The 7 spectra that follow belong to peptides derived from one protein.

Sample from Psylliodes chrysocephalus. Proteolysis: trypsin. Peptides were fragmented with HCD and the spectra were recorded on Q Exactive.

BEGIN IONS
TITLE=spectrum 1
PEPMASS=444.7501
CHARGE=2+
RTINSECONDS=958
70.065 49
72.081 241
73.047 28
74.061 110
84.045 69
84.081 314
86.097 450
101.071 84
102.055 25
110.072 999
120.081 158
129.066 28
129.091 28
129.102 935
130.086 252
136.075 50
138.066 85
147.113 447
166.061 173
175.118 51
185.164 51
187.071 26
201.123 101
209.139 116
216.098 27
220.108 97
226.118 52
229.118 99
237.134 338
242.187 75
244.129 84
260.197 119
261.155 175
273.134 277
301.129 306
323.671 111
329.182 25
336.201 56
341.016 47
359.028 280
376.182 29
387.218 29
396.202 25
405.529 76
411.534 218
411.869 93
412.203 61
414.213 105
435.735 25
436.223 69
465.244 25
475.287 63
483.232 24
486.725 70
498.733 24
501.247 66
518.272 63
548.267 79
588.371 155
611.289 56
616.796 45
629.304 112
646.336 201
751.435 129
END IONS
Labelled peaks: 147.11 = y1, 260.20 = y2, 475.29 = y4, 588.37 = y5, 751.44 = y6, 301.13 = b2, 414.21 = b3, 501.25 = b4, 629.30 = b5, 129.10 = y1-H2O, 130.09 = y1-NH3, 242.19 = y2-H2O, 396.20 = b3-H2O, 483.23 = b4-H2O, 611.29 = b5-H2O, 273.13 = a2, 201.12 = internal-IS, 216.10 = internal-SQ, 329.18 = internal-ISQ, 84.05 = immonium Q-NH3, 84.08 = immonium K-NH3, 86.10 = immonium L/I, 101.07 = immonium Q, 110.07 = immonium H, 136.08 = immonium Y
Best candidate: HYISQIK (firm)

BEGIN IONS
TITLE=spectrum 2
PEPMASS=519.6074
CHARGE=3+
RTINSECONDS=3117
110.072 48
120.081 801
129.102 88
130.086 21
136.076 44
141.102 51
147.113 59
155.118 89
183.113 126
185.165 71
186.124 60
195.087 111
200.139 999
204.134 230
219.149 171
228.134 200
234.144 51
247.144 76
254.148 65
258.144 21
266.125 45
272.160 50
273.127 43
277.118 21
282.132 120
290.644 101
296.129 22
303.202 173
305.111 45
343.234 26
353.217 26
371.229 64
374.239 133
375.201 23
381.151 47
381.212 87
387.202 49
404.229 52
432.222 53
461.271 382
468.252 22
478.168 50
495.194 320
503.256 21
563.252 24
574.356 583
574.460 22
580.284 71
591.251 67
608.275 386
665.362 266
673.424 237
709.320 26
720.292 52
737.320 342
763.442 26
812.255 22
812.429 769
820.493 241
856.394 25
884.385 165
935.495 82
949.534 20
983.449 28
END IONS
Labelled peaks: 147.11 = y1, 204.13 = y2, 303.20 = y3, 374.24 = y4, 461.27 = y5, 574.36 = y6, 673.42 = y7, 820.49 = y8, 949.53 = y9, 195.09 = b2, 266.13 = b3, 381.15 = b4, 495.19 = b5, 608.28 = b6, 737.32 = b7, 884.39 = b8, 983.45 = b9, 129.10 = y1-H2O, 130.09 = y1-NH3, 186.12 = y2-H2O, 478.17 = b5-NH3, 591.25 = b6-NH3, 296.13 = b6-NH3²⁺, 720.29 = b7-NH3, 580.28 = a6, 856.39 = a8, 200.14 = internal-NL-CO, 219.15 = internal-FV-CO, 228.13 = internal-NL, 247.14 = internal-FV, 254.15 = internal-LSA-H2O, 258.14 = internal-SAV, 272.16 = internal-LSA, 277.12 = internal-EF, 371.23 = internal-VLSA, 110.07 = immonium H, 120.08 = immonium F
Best candidate: GHADNLEFVLSAVGK (firm)

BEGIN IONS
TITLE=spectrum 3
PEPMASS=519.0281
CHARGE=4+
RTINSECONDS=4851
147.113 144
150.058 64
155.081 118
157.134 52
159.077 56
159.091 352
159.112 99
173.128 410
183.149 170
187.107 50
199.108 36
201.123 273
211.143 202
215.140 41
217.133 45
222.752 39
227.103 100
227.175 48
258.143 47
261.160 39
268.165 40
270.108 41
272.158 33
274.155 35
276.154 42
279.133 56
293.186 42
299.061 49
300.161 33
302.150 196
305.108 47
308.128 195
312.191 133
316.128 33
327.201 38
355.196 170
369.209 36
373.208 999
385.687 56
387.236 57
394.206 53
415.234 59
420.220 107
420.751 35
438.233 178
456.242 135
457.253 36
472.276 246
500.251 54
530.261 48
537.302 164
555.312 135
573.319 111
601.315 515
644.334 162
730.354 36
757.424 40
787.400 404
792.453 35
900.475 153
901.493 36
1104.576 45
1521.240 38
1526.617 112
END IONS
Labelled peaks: 147.11 = y1, 276.15 = y2, 187.11 = y3²⁺, 472.28 = y4, 601.32 = y5, 787.40 = y6, 394.21 = y6²⁺, 900.48 = y7, 1104.58 = y9, 201.12 = b2, 272.16 = b3, 373.21 = b4, 573.32 = b6, 258.14 = y2-H2O, 385.69 = y6-NH3²⁺, 355.20 = b4-H2O, 456.24 = b5-H2O, 555.31 = b6-H2O, 173.13 = a2, 155.08 = internal-PG, 199.11 = internal-PE-CO, 227.10 = internal-PE, 261.16 = internal-FL, 270.11 = internal-DPG, 302.15 = internal-PGF, 316.13 = internal-WE, 415.23 = internal-PGFL, 730.35 = internal-PGFLWE, 159.09 = immonium W
Best candidate: SLATTVLADPGFLWEVPEK (firm)

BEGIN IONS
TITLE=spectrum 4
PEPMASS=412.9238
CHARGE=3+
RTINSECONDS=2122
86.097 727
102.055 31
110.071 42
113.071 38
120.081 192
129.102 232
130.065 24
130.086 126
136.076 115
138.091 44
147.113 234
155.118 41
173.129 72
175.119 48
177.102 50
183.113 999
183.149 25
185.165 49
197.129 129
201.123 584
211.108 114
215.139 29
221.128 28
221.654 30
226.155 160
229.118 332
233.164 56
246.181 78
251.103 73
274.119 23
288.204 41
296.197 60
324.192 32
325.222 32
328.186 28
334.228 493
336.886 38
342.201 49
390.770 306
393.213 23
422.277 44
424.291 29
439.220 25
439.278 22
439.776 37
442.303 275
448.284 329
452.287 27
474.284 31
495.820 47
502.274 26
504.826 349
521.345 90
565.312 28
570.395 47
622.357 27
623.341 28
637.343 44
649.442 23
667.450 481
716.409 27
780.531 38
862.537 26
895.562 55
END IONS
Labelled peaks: 147.11 = y1, 246.18 = y2, 173.13 = y3²⁺, 442.30 = y4, 221.65 = y4²⁺, 570.40 = y5, 667.45 = y6, 334.23 = y6²⁺, 780.53 = y7, 390.77 = y7²⁺, 895.56 = y8, 448.28 = y8²⁺, 504.83 = y9²⁺, 336.89 = y9³⁺, 229.12 = b2, 342.20 = b3, 129.10 = y1-H2O, 130.09 = y1-NH3, 424.29 = y4-H2O, 439.28 = y8-H2O²⁺, 495.82 = y9-H2O²⁺, 211.11 = b2-H2O, 324.19 = b3-H2O, 439.22 = b4-H2O, 102.06 = a1, 201.12 = a2, 197.13 = internal-PV, 226.16 = internal-PK, 296.20 = internal-PVV, 325.22 = internal-KPV, 328.19 = internal-VLD, 422.28 = internal-PKPV, 521.35 = internal-PKPVV, 86.10 = immonium L/I
Best candidate: EVLDLPKPVVK (firm)

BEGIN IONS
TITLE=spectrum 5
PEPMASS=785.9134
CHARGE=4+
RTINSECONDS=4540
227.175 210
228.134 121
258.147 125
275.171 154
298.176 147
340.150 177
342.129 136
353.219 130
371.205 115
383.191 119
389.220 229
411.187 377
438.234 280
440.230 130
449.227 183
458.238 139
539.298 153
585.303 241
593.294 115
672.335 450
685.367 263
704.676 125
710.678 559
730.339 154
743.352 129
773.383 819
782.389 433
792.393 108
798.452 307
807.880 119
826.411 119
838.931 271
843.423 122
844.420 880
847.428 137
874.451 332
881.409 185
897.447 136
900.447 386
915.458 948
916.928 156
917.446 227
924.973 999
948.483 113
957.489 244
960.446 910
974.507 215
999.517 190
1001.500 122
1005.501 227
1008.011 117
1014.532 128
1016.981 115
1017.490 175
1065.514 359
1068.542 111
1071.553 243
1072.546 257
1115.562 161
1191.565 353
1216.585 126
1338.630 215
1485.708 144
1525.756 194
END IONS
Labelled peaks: 275.17 = y2, 438.23 = y3, 585.30 = y4, 672.34 = y5, 773.38 = y6, 844.42 = y7, 915.46 = y8, 1014.53 = y9, 1071.55 = y10, 1525.76 = y14, 957.49 = y17²⁺, 1008.01 = y18²⁺, 1115.56 = y21²⁺, 371.21 = b3, 458.24 = b4, 685.37 = b6, 798.45 = b7, 258.15 = y2-NH3, 826.41 = y7-H2O, 897.45 = y8-H2O, 449.23 = y8-H2O²⁺, 900.45 = y16-NH3²⁺, 948.48 = y17-H2O²⁺, 440.23 = b4-H2O, 539.30 = b5-H2O, 227.18 = internal-IL, 228.13 = internal-VQ, 342.13 = internal-PED, 389.22 = internal-PYK, 730.34 = internal-PYKPED
Best candidate: LAWSVQILSGATPYKPEDIGVAATSFYQK (firm)

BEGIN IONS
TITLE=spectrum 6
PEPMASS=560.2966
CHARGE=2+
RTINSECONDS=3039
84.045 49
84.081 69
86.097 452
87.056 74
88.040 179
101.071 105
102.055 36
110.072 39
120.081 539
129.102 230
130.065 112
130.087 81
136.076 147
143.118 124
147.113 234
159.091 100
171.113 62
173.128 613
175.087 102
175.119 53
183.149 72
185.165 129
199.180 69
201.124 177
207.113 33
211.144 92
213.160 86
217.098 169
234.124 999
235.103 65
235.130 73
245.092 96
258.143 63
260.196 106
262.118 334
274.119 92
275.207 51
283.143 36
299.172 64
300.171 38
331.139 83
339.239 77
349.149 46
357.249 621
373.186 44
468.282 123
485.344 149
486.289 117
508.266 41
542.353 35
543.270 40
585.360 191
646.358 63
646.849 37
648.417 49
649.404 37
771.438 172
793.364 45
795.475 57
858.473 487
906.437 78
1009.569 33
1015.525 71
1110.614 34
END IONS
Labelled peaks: 147.11 = y1, 260.20 = y2, 357.25 = y3, 486.29 = y4, 585.36 = y5, 771.44 = y6, 858.47 = y7, 262.12 = b2, 349.15 = b3, 129.10 = y1-H2O, 130.09 = y1-NH3, 339.24 = y3-H2O, 468.28 = y4-H2O, 245.09 = b2-NH3, 331.14 = b3-H2O, 87.06 = a1, 234.12 = a2, 183.15 = internal-PL-CO, 211.14 = internal-PL, 274.12 = internal-SW, 373.19 = internal-SWV, 84.05 = immonium E-H2O, 84.08 = immonium K-NH3, 86.10 = immonium L/I, 102.06 = immonium E, 120.08 = immonium F, 159.09 = immonium W
Best candidate: NFSWVEPLK (firm)
Probably co-isolated: SLGLQATDVFYPIKK (3+, m/z 560.65): 201.12 = b2, 258.14 = b3, 275.21 = y2, 485.34 = y4, 795.48 = y6, 1009.57 = y8, 1110.61 = y9

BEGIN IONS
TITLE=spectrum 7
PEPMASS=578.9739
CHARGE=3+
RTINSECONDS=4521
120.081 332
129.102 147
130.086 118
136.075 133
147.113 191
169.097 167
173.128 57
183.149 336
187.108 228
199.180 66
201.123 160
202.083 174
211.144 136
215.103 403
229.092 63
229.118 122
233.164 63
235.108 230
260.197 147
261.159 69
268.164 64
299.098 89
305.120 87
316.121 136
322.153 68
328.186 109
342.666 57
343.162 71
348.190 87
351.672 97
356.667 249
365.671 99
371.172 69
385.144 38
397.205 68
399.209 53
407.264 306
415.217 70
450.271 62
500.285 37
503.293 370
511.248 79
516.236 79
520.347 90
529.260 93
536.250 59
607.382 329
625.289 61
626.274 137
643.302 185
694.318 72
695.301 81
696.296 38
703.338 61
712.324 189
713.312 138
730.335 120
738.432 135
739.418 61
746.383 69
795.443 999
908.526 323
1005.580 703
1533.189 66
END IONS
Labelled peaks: 147.11 = y1, 260.20 = y2, 407.26 = y3, 520.35 = y4, 607.38 = y5, 795.44 = y7, 908.53 = y8, 1005.58 = y9, 503.29 = y9²⁺, 215.10 = b2, 328.19 = b3, 415.22 = b4, 529.26 = b5, 643.30 = b6, 730.34 = b7, 129.10 = y1-H2O, 130.09 = y1-NH3, 397.21 = b4-H2O, 511.25 = b5-H2O, 625.29 = b6-H2O, 626.27 = b6-NH3, 712.32 = b7-H2O, 713.31 = b7-NH3, 187.11 = a2, 173.13 = internal-LS-CO, 183.15 = internal-PL-CO, 201.12 = internal-LS, 202.08 = internal-SN, 211.14 = internal-PL, 229.09 = internal-NN, 229.12 = internal-DL, 233.16 = internal-IF-CO, 261.16 = internal-IF, 268.16 = internal-PLG, 348.19 = internal-SIF, 399.21 = internal-PLGM, 120.08 = immonium F
Best candidate: VDLSNNSPLGMSIFLK (firm)

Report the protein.
Fatty acid synthase (PSYICH_LOCUS15116, A0A9P0DBQ1).